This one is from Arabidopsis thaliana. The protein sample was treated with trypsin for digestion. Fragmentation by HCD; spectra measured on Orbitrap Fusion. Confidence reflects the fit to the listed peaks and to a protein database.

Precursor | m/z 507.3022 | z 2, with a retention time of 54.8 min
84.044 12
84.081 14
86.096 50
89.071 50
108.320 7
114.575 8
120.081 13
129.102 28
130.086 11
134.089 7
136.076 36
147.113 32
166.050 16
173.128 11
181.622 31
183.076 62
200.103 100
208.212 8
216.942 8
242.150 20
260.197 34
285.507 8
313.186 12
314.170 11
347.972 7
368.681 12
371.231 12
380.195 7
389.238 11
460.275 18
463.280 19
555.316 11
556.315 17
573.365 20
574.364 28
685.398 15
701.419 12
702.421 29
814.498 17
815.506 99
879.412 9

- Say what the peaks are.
  y1+ +K 147.113, y2+ +I 260.197, y3+ +E 389.238, y4+ +A 460.275, y5+ +L 573.365, y6+ +Q 701.419, y7+ +L 814.498, b2+ +AQ 200.103, b3+ +L 313.186, y1-H2O+ 129.102, y1-NH3+ 130.086, y3-H2O+ 371.231, b2-NH3+ 183.076, int(QL) 242.150, int(LAE) 314.170, imm. E-H2O 84.044, imm. K-NH3 84.081, imm. L/I 86.096

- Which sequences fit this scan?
  AQLQLAEIK
Estimated probability: 99%